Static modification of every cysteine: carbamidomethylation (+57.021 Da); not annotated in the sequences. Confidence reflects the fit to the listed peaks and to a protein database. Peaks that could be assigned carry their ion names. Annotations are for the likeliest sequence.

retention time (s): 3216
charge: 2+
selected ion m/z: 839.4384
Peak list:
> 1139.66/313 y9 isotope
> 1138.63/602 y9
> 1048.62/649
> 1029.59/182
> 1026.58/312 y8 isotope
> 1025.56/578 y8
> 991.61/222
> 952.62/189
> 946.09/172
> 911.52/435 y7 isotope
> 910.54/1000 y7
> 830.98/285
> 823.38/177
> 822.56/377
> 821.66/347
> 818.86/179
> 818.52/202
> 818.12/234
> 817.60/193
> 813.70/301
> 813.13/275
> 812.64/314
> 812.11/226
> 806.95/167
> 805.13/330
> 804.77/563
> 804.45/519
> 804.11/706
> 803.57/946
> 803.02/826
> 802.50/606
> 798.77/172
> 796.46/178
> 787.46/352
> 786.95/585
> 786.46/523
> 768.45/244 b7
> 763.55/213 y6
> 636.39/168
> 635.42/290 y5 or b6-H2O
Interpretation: PAENKLDFQLEAFR (90%)
Mods: none
Precursor error: +6.0 ppm
Matched intensity: 26%
Precursor neutral mass: 1676.862 Da
Order not shown by the fragments: P1-K5, Q9-R14

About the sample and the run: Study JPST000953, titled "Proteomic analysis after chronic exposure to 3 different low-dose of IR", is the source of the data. Sample conditions: organism: Oryzias latipes; material: whole body. Proteins were proteolysed with trypsin. Fragments were measured at unit resolution, so match them within 0.5 m/z.